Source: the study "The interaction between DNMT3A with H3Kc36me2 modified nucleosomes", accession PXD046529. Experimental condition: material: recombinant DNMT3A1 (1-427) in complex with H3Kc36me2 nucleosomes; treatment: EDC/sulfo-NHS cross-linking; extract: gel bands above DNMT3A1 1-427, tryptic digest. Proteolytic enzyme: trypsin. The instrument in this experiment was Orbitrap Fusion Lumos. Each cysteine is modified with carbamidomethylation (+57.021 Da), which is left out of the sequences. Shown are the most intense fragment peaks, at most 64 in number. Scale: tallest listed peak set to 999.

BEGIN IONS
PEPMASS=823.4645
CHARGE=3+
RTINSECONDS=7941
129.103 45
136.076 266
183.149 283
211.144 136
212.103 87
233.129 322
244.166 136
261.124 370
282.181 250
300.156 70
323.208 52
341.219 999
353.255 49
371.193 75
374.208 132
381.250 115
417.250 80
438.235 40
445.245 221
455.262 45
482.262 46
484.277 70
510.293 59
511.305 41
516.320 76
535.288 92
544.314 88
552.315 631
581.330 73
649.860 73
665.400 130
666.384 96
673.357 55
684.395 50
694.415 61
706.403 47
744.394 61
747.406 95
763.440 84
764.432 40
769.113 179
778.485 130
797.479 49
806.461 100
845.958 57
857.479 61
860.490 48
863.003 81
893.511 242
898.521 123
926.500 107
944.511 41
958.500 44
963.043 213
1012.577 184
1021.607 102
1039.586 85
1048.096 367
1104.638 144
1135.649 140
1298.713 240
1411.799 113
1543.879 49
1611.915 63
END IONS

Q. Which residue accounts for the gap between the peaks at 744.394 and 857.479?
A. Difference 113.085, in line with leucine or isoleucine (L/I) (residue mass 113.084).

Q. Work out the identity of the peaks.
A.
ion	m/z
y2	244.166
y3	341.219
y4	455.262
y5	552.315
y6	665.400
y7	778.485
y8	893.511
y9	1021.607
y9++	511.305
y10	1135.649
y11	1298.713
y11++	649.860
y12	1411.799
y12++	706.403
y14	1611.915
y14++	806.461
y15++	863.003
y16++	898.521
y17++	963.043
y18++	1012.577
y19++	1048.096
y20++	1104.638
y21+++	769.113
b2	261.124
b3	374.208
b4	445.245
b5	544.314
b6	673.357
b7	744.394
b8	857.479
b9	944.511
b15++	845.958
y1-H2O	129.103
y3-H2O	323.208
y4-NH3	438.235
y5-NH3	535.288
b9-H2O	926.500
b10-H2O	1039.586
a2	233.129
a4	417.250
a5	516.320
PI-CO internal	183.149
PI internal	211.144
PN internal	212.103
PIA internal	282.181
AVE internal	300.156
AVEA internal	371.193
PIAV internal	381.250
PIAVE internal	510.293
PIAVEA internal	581.330
immonium Y	136.076

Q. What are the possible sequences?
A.
1. YPIAVEALSLIYNKDLLPNPPK, probability 99%